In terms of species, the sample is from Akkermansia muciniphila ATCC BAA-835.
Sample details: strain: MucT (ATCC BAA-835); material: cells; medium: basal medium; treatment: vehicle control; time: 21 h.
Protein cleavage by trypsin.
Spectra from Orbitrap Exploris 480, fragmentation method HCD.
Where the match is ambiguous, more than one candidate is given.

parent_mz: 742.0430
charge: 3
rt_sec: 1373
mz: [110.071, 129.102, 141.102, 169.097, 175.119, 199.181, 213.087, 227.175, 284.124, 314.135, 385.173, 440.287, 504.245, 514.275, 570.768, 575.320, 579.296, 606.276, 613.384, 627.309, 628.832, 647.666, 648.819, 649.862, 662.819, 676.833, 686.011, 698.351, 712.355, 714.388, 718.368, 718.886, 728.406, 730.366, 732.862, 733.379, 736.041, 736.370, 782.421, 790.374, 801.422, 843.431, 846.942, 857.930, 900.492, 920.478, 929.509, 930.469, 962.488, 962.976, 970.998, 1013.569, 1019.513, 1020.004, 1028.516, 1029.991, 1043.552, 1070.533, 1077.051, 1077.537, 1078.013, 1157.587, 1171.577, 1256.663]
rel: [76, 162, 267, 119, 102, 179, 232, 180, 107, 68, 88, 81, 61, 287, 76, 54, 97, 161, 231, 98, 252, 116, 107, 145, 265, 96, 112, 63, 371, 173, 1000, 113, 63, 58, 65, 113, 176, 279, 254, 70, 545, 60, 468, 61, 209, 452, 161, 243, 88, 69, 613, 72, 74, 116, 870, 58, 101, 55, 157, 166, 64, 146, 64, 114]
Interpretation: APDTFEQHRELVSSIGNAPR
Chance of being right: 0.99
Mods: none | Calculated monoisotopic mass: 2223.1032 Da | Precursor mass error: +1.8 ppm | Intensity explained: 61% | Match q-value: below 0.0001 | From protein: Beta-hexosaminidase Amuc_2136 (Amuc_2136, B2UPR7) | Protein positions: 573-592 | Protein's organism: Akkermansia muciniphila | Observed mass: 2223.107 Da | Residues the ladder does not order: Q7-H8, R9-E10, S14-I15, G16-P19
Peak annotations:
110.071  imm H
141.102  a2
169.097  b2
175.119  y1
213.087  PD internal
284.124  b3
314.135  PDT internal
385.173  b4
514.275  y5
606.276  b10++
647.666  y17+++
649.862  y12++
662.819  b11++
686.011  y18+++
712.355  b12++
714.388  y7
736.041  p-H2O+++
736.370  p-NH3+++
782.421  y14++
790.374  b14-H2O++
801.422  y8
846.942  y15++
900.492  y9
920.478  y16++
962.488  y17-NH3++
970.998  y17++
1013.569  y10
1019.513  y18-H2O++
1020.004  y18-NH3++
1028.516  y18++
1077.051  y19++
Probable second peptide in the scan: LIVNLSDDPKGGVR, charge 2, m/z 741.92; its peaks: b2 227.175, b4 440.287, y7 728.406, y8 843.431, y9 930.469, y10 1043.552, y11 1157.587, y12 1256.663